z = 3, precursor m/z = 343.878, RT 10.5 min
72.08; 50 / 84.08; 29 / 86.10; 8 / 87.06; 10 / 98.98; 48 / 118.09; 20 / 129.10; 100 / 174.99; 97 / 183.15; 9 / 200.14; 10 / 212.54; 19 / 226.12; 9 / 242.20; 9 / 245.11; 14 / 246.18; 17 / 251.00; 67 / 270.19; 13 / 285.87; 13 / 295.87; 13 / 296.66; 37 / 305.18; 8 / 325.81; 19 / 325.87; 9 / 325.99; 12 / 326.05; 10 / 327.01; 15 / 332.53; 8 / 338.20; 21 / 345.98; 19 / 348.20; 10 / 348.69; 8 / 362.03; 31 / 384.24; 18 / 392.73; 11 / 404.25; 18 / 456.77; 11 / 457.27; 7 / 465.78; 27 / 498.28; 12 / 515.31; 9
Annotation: 72.08 imm V; 84.08 imm K-NH3; 86.10 imm L/I; 87.06 imm N; 118.09 y1; 242.20 a2; 246.18 y2; 270.19 b2; 305.18 b5-NH3++; 338.20 prec-NH3+++; 348.20 b6-H2O++; 348.69 b6-NH3++; 384.24 b3; 392.73 b7++; 404.25 y4; 456.77 b8++; 498.28 b4
Best hit: RLNNKSAKV
Certainty: 0.99
Explained intensity: 31%
Backbone bonds with an ion: 6 of 8
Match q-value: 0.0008
Protein match: Splicing factor 3B subunit 1 (SF3B1, O75533)
Stretches of unproven order: R1-L2, S6-A7

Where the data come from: The analysed material came from Homo sapiens. Conditions of this sample: strain: HAP1; material: cultured cells; extract: HLA class I immunopeptides (W6/32 immunoprecipitation). The peptides were analyzed without enzymatic digestion. The instrument in this experiment was Q Exactive HF; ions were fragmented by HCD.